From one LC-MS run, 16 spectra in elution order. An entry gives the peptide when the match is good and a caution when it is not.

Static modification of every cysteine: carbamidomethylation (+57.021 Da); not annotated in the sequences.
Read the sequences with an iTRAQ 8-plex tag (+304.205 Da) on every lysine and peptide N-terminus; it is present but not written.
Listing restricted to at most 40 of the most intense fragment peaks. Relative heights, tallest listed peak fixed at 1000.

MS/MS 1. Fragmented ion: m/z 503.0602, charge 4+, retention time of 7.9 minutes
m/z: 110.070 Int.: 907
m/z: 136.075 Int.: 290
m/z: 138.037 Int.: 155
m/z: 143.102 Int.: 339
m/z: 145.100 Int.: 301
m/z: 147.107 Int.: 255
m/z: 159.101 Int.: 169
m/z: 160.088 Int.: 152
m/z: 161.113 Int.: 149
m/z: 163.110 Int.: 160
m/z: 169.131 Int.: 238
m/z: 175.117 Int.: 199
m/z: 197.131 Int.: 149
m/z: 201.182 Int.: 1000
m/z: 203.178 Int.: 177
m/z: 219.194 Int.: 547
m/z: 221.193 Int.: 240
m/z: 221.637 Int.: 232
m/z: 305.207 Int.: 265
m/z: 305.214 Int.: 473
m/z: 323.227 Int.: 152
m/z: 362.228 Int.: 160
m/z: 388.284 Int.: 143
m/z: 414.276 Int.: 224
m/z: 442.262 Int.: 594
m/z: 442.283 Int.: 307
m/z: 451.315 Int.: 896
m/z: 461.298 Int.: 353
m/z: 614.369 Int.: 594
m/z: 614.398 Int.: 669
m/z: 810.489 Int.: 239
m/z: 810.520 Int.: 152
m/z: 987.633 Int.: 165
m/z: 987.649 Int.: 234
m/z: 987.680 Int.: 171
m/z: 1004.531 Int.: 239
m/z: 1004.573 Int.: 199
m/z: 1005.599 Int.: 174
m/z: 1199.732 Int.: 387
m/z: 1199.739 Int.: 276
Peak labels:
451.315	y1+ +K
614.369	y2+ +Y
810.489	y4+ +PV
442.262	b1+ +H
221.637	b1++
987.649	b3+ +LK
1199.739	b5+ +PD
1004.573	y6-H2O+
414.276	a1+
110.070	H immonium
136.075	Y immonium
305.207	cleaved tag
Candidate sequences: {"HLKPDPVYK": "very high"}

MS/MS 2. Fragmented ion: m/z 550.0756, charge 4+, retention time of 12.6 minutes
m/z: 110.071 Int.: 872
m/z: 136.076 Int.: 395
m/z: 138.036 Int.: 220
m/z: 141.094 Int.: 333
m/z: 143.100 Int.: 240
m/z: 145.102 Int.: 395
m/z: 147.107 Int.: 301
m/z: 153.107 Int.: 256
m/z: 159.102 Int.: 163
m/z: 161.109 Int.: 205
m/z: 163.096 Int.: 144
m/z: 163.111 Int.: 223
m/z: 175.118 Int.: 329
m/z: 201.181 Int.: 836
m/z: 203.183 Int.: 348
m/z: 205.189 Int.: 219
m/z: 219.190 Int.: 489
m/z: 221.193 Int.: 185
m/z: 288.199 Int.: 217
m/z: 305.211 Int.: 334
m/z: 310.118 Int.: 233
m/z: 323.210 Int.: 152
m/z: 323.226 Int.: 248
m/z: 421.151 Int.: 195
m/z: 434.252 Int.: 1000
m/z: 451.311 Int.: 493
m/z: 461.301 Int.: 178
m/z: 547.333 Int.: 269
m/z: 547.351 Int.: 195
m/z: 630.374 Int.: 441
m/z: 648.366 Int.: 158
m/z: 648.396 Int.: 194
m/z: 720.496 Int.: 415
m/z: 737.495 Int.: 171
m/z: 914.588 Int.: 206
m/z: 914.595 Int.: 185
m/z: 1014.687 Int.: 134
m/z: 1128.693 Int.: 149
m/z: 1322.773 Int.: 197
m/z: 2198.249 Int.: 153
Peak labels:
175.118	y1+ +R
288.199	y2+ +I
914.595	y5+ +PKP
1128.693	y7+ +DV
1322.773	y9+ +GH
434.252	b1+ +E
547.333	b2+ +I
630.374	b3-H2O+
110.071	H immonium
305.211	cleaved tag
Candidate sequences: {"EITVQGHDVPKPIR": "very high"}

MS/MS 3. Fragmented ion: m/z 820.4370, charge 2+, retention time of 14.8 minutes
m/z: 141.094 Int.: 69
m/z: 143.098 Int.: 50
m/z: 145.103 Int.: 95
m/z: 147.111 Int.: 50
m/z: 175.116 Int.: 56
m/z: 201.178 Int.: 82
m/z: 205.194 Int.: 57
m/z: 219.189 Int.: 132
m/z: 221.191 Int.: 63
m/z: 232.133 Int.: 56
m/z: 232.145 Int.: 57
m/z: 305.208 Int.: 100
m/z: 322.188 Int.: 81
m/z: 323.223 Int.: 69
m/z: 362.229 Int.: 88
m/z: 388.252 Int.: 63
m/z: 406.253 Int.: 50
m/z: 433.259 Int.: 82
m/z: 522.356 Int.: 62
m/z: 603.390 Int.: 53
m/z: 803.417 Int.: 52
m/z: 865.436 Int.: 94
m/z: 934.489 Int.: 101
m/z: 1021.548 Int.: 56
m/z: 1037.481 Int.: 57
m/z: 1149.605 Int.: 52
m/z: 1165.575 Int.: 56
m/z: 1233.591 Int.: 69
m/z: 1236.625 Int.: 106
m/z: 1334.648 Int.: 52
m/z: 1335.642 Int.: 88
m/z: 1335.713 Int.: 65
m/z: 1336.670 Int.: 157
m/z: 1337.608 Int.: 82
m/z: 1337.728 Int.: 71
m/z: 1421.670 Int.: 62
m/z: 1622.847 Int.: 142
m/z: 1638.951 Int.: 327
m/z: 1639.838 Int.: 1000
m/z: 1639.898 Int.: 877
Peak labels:
175.116	y1+ +R
865.436	y8+
1037.481	y10+ +GD
362.229	b1+ +G
1233.591	b10-H2O+
1334.648	b11-H2O+
1335.642	b11-NH3+
1639.838	precursor+
305.208	cleaved tag
Candidate sequences: {"GLQGDSFQGGTLR": "high"}

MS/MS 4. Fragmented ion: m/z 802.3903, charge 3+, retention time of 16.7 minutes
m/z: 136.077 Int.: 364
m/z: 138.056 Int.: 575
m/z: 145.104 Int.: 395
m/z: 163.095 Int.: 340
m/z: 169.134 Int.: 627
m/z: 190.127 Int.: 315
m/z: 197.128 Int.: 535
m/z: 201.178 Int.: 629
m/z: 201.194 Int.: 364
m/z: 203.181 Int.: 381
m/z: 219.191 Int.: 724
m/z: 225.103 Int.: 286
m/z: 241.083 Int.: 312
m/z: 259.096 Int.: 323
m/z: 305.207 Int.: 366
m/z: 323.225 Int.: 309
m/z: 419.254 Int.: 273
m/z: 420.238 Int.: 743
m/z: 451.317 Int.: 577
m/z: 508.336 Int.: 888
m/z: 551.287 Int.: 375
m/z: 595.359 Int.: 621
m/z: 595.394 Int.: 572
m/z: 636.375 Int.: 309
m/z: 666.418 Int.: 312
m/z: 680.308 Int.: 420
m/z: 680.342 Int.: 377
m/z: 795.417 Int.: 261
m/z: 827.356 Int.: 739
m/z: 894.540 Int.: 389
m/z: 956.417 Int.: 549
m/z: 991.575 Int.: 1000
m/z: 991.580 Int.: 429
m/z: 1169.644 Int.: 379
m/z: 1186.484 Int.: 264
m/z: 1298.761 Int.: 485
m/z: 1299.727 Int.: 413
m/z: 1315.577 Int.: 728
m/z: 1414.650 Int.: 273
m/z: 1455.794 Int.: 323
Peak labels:
451.317	y1+ +K
508.336	y2+ +G
666.418	y4+ +AS
991.575	y7+ +PVE
420.238	b1+ +D
551.287	b2+ +M
827.356	b4+ +EM(ox)
956.417	b5+ +E
1186.484	b7+ +TE
Candidate sequences: {"DMEM(ox)ETEEVPVEASGK": "high", "DM(ox)EMETEEVPVEASGK": "very low"}

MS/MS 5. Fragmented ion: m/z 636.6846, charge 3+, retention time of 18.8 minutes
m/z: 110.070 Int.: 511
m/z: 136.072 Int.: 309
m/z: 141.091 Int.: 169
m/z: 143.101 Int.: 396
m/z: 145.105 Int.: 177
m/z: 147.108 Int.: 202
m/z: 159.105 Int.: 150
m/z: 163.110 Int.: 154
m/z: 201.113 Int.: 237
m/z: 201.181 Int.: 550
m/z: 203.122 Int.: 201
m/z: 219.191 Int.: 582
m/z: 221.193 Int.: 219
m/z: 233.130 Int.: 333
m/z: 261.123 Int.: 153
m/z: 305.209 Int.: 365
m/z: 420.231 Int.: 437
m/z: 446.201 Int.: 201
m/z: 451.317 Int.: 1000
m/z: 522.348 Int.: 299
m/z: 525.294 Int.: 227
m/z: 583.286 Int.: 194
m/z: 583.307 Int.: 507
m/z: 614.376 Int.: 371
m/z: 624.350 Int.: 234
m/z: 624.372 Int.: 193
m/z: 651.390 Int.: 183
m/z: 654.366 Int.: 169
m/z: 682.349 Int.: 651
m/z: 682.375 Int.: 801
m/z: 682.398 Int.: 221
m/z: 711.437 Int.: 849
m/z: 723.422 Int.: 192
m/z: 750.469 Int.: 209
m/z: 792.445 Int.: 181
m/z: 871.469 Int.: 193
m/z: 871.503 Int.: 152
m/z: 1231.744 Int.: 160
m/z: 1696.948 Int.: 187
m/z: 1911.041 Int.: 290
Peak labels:
451.317	y1+ +K
651.390	y3+ +AE
871.469	y5+ +GY
525.294	b2+ +GY
624.372	b3+ +V
723.422	b4+ +V
792.445	b5-H2O+
136.072	Y immonium
305.209	cleaved tag
Candidate sequences: {"GYVVSQVGYAEK": "high"}

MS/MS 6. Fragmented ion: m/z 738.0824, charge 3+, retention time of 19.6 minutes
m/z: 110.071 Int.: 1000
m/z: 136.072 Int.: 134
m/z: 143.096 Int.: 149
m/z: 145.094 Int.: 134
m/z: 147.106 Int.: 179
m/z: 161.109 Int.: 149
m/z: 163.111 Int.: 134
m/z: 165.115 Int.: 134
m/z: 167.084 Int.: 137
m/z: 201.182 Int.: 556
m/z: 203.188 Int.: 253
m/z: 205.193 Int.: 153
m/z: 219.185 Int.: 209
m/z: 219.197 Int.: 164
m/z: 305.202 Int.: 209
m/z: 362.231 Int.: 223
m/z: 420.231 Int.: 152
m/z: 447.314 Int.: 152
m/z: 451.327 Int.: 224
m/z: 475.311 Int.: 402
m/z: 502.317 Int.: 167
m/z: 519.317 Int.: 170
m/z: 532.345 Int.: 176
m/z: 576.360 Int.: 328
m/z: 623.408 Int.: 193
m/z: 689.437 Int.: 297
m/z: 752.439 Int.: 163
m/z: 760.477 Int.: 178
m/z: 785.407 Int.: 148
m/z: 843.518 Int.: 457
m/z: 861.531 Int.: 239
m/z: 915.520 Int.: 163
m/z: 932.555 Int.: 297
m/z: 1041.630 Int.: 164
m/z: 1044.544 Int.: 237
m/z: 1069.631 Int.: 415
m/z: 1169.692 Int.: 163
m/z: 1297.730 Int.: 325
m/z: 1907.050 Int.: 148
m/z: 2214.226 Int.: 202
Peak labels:
451.327	y1+ +K
623.408	y3+ +TA
752.439	y4+ +E
915.520	y5+ +Y
1044.544	y6+ +E
362.231	b1+ +G
475.311	b2+ +I
576.360	b3+ +T
689.437	b4+ +I
760.477	b5+ +A
861.531	b6+ +T
932.555	b7+ +A
1069.631	b8+ +H
1297.730	b10+ +VE
843.518	b6-H2O+
447.314	a2+
1041.630	a8+
110.071	H immonium
136.072	Y immonium
Candidate sequences: {"GITIATAHVEYETAK": "very high"}

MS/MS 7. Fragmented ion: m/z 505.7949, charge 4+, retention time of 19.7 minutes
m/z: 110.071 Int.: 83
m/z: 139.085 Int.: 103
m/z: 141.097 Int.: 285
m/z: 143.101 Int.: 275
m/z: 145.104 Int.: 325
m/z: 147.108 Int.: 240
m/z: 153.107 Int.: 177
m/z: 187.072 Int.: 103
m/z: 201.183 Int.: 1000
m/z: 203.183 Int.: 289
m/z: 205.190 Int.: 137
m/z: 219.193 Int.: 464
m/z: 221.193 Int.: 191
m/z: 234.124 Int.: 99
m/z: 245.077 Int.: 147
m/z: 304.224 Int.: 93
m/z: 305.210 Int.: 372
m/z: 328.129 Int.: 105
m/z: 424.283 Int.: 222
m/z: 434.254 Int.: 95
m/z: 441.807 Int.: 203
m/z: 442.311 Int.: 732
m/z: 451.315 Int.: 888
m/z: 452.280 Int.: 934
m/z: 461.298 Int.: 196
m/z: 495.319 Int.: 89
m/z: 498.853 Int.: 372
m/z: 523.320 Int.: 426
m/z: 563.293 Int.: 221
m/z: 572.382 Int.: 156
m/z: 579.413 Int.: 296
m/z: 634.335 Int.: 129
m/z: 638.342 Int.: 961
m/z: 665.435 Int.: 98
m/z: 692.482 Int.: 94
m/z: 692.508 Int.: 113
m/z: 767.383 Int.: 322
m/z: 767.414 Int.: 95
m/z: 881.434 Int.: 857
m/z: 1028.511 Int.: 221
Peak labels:
451.315	y1+ +K
434.254	b1+ +E
563.293	b2+ +E
634.335	b3+ +A
110.071	H immonium
305.210	cleaved tag
Candidate sequences: {"EEAAPLIHAAYVK": "high"}

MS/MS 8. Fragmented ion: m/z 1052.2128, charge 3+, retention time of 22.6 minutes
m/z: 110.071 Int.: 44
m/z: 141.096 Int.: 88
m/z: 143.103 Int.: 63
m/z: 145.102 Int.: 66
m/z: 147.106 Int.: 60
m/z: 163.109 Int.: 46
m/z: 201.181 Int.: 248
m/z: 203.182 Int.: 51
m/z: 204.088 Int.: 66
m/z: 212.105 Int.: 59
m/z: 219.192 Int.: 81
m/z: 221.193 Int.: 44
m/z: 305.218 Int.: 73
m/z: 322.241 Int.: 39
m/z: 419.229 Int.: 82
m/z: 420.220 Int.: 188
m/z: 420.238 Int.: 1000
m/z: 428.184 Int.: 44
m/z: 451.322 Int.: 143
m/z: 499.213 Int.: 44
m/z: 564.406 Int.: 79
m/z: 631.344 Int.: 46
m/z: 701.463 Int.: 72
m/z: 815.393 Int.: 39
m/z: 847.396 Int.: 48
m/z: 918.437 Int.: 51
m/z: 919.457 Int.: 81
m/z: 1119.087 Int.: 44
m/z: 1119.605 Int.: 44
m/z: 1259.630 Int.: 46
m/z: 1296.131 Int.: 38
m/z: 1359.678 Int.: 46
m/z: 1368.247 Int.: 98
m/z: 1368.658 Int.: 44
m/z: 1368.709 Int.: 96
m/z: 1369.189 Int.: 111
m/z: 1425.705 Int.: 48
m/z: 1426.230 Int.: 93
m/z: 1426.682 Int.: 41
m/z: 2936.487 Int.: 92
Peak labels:
451.322	y1+ +K
564.406	y2+ +L
701.463	y3+ +H
1119.087	y17++
420.238	b1+ +D
631.344	b3+ +PN
847.396	b5+ +SE
918.437	b6+ +A
1296.131	b21++
1359.678	y22-NH3++
212.105	internal PN
499.213	internal PNSEA
110.071	H immonium
Candidate sequences: {"DPNSEAPSSSTYVPRDEIFGHLK": "high"}

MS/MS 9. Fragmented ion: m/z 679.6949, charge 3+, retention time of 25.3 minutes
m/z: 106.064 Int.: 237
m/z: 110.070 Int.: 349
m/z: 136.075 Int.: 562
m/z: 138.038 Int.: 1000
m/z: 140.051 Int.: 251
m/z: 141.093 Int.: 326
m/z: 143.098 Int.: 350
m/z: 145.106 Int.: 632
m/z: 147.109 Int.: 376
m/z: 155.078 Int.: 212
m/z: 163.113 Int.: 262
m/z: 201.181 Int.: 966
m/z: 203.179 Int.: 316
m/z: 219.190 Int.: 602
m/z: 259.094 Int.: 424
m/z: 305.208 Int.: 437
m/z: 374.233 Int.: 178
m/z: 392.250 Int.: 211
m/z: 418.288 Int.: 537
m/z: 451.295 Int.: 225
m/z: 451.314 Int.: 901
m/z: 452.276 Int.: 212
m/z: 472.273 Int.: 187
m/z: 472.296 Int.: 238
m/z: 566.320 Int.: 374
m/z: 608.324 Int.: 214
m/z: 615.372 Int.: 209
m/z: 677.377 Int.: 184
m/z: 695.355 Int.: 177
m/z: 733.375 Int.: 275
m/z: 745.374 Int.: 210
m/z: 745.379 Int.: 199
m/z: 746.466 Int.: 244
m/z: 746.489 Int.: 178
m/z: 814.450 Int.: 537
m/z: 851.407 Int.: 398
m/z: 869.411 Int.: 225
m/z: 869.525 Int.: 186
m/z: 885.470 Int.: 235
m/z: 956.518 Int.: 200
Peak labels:
472.296	y4+
814.450	y8+
885.470	y9+ +A
956.518	y10+ +A
608.324	b3+ +TSD
695.355	b4+ +S
869.411	b6+ +SS
851.407	b6-H2O+
Candidate sequences: {"TSDSSSLVAAGGLDSLPR": "high"}

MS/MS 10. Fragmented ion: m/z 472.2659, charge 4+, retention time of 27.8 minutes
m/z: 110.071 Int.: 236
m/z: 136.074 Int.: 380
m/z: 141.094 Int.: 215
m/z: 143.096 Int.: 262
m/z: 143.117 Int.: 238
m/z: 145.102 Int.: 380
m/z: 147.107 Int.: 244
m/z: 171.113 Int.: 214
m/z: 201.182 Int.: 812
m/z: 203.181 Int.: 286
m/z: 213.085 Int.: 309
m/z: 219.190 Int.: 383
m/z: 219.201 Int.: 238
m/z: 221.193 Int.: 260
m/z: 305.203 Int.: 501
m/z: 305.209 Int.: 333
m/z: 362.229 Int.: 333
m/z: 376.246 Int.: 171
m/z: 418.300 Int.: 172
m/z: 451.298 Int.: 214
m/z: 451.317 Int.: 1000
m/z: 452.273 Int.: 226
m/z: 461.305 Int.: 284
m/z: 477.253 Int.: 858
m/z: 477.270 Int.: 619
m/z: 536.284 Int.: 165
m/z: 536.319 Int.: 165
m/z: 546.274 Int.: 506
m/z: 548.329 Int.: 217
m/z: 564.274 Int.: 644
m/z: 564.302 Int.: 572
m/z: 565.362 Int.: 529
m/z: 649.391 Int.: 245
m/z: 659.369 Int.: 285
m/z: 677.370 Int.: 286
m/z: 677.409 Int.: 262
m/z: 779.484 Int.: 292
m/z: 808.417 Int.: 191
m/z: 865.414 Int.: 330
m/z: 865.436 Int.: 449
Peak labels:
451.317	y1+ +K
565.362	y2+ +N
779.484	y4+ +TL
362.229	b1+ +G
477.253	b2+ +D
564.302	b3+ +S
677.370	b4+ +L
808.417	b5+ +M
865.436	b6+ +G
548.329	y2-NH3+
546.274	b3-H2O+
659.369	b4-H2O+
305.209	cleaved tag
Candidate sequences: {"GDSLMGLETLNK": "very high"}

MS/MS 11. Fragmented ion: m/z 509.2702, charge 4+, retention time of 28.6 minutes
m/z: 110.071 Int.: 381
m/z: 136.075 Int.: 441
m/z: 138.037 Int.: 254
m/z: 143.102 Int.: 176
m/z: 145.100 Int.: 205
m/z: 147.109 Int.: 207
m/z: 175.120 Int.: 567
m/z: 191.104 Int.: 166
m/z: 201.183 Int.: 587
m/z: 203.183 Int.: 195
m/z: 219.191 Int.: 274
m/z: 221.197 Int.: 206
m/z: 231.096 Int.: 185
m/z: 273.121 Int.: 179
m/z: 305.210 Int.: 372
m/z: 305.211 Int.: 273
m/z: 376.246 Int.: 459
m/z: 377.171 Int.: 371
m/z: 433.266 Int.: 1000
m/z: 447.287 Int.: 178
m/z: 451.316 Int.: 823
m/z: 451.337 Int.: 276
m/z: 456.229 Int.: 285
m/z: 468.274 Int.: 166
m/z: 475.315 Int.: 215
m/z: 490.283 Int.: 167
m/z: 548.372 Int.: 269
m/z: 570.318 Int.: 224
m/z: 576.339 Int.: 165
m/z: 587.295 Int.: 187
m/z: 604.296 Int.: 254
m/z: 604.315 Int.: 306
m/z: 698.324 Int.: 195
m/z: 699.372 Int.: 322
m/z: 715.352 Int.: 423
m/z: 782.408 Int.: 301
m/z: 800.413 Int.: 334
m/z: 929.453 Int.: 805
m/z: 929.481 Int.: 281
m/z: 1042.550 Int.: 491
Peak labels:
175.120	y1+ +R
377.171	y3+ +SD
604.296	y5+ +NL
433.266	b1+ +Q
570.318	b2+ +H
699.372	b3+ +E
800.413	b4+ +T
929.453	b5+ +E
1042.550	b6+ +L
273.121	y2-NH3+
782.408	b4-H2O+
456.229	b5-H2O++
231.096	internal ET
110.071	H immonium
305.210	cleaved tag
Candidate sequences: {"QHETELFLQNLSDR": "very high"}

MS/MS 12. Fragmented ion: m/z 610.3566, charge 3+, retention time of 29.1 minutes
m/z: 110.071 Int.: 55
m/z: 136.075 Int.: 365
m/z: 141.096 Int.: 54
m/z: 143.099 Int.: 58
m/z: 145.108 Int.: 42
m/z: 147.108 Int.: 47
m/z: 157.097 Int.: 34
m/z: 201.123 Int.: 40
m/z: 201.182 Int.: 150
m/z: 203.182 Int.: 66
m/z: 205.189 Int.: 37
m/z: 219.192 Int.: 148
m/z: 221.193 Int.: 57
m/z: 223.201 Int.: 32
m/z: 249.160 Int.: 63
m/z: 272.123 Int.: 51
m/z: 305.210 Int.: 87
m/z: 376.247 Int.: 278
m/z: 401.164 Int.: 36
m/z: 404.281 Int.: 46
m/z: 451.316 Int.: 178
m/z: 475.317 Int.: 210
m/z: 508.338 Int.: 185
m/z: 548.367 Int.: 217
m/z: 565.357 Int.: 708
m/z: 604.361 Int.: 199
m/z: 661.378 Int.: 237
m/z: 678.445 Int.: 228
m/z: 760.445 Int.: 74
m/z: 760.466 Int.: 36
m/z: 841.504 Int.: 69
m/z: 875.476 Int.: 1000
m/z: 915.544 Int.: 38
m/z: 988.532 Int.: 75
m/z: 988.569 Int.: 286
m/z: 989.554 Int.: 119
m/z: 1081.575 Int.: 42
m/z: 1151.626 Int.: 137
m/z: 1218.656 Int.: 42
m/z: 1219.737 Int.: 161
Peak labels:
451.316	y1+ +K
508.338	y2+ +G
565.357	y3+ +G
678.445	y4+ +L
841.504	y5+ +Y
376.247	b1+ +A
475.317	b2+ +V
604.361	b3+ +E
661.378	b4+ +G
760.445	b5+ +V
875.476	b6+ +D
988.569	b7+ +I
1151.626	b8+ +Y
157.097	internal GV
272.123	internal GVD
401.164	internal EGVD
136.075	Y immonium
305.210	cleaved tag
Candidate sequences: {"AVEGVDIYLGGK": "very high"}

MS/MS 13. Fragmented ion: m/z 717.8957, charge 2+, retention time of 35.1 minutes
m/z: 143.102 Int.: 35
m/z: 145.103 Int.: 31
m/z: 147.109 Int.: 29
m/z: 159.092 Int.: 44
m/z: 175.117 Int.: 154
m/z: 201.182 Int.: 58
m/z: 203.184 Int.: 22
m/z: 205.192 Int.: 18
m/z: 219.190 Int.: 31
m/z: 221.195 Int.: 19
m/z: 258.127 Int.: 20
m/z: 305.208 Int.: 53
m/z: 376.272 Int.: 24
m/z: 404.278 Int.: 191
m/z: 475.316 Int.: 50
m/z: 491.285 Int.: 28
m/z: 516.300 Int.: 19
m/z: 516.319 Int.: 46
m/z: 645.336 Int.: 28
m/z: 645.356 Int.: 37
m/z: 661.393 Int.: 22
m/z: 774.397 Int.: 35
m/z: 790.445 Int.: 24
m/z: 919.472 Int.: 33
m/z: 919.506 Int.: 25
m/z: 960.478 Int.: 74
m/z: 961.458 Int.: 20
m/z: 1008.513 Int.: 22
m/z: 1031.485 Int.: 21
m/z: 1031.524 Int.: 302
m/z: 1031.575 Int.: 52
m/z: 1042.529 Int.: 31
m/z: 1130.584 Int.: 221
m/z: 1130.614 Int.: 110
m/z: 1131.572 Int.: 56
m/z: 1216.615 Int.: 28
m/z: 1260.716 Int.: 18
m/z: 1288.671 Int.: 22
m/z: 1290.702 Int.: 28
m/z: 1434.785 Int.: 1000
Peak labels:
175.117	y1+ +R
516.319	y4+ +LID
645.356	y5+ +E
774.397	y6+ +E
960.478	y7+ +W
1031.524	y8+ +A
404.278	b1+ +V
475.316	b2+ +A
661.393	b3+ +W
790.445	b4+ +E
919.472	b5+ +E
1434.785	precursor+
159.092	W immonium
Candidate sequences: {"VAWEELIDR": "very high"}

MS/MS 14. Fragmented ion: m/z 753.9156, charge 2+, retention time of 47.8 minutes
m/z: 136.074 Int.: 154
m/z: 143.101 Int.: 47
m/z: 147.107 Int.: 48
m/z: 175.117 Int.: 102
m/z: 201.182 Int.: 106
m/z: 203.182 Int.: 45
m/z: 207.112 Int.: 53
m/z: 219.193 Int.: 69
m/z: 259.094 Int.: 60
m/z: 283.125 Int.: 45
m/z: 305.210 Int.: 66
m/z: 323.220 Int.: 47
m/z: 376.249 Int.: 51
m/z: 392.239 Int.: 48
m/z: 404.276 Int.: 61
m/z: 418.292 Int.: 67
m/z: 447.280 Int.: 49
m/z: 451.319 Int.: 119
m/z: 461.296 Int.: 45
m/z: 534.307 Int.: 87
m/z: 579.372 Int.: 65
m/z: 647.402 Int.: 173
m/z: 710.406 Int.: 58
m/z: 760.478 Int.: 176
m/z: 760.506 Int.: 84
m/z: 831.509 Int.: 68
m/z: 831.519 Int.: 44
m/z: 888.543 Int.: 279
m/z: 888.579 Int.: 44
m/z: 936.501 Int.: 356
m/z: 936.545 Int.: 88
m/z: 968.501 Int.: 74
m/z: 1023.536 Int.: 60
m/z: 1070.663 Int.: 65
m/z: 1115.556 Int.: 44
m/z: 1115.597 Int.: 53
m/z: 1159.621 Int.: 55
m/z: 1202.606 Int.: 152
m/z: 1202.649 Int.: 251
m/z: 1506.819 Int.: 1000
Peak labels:
175.117	y1+ +R
968.501	y8+
1115.597	y9+ +F
392.239	b1+ +S
1506.819	precursor+
305.210	cleaved tag
Candidate sequences: {"SFGFVTFLER": "moderate", "IASAIQNTNDR": "very low"}

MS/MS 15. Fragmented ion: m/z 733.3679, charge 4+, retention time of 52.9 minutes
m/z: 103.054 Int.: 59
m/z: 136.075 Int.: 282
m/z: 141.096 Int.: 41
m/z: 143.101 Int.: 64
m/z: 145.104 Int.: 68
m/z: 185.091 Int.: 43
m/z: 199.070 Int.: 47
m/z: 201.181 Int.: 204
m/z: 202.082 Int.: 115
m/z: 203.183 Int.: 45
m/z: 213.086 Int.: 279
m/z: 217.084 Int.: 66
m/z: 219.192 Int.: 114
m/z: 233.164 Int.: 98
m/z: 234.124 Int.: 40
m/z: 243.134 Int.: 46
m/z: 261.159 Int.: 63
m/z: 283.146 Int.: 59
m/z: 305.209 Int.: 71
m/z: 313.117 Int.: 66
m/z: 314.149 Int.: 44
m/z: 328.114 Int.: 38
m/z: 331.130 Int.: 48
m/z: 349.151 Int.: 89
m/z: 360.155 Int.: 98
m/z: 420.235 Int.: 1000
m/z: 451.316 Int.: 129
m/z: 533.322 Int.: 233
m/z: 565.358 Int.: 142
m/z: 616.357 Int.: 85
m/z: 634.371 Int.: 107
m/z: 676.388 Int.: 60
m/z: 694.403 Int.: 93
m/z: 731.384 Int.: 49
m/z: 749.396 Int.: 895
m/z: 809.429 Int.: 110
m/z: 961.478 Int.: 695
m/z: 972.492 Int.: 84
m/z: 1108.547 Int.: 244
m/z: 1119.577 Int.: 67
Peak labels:
451.316	y1+ +K
565.358	y2+ +N
694.403	y3+ +E
809.429	y4+ +D
972.492	y5+ +Y
420.235	b1+ +D
533.322	b2+ +I
634.371	b3+ +T
749.396	b4+ +D
961.478	b6+ +PD
1108.547	b7+ +F
676.388	y3-H2O+
616.357	b3-H2O+
731.384	b4-H2O+
185.091	internal DP-CO
202.082	internal SN
213.086	internal DP
233.164	internal FL-CO
243.134	internal LE
261.159	internal FL
328.114	internal DPD
349.151	internal SNF
360.155	internal PDF
136.075	Y immonium
Candidate sequences: {"DITDPDFLESNFLFYDENK": "very high"}

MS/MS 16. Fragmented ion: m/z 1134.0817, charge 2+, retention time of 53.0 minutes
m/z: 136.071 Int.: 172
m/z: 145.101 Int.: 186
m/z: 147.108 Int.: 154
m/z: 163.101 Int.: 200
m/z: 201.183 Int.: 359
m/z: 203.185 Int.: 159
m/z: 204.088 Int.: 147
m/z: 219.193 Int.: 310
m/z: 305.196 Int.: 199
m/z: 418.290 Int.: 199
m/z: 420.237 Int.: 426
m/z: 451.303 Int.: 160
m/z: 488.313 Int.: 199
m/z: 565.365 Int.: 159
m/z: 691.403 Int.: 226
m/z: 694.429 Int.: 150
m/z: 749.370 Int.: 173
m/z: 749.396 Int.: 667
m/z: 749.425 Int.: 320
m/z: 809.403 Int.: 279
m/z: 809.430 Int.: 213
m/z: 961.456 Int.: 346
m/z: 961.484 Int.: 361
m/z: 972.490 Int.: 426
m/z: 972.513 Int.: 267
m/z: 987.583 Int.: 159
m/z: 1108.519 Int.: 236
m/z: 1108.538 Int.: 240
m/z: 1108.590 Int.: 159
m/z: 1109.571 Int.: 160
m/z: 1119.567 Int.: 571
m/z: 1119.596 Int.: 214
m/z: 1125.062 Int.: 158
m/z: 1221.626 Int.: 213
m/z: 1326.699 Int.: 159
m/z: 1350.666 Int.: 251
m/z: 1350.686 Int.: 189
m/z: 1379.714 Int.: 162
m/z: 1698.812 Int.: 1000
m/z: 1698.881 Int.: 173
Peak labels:
418.290	b1+ +L
691.403	b4+ +GTD
1125.062	precursor-H2O++
Candidate sequences: {"LGTDSYFSSFAEVLSPSR": "low"}

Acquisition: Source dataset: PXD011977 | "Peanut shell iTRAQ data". Source organism: Arachis hypogaea. Recorded for this sample: run type: fraction series; material: shell; extract: high-pH reversed-phase peptide fraction; itraq channels: mixed treatment conditions. Digestion: trypsin. MS used: TripleTOF 5600.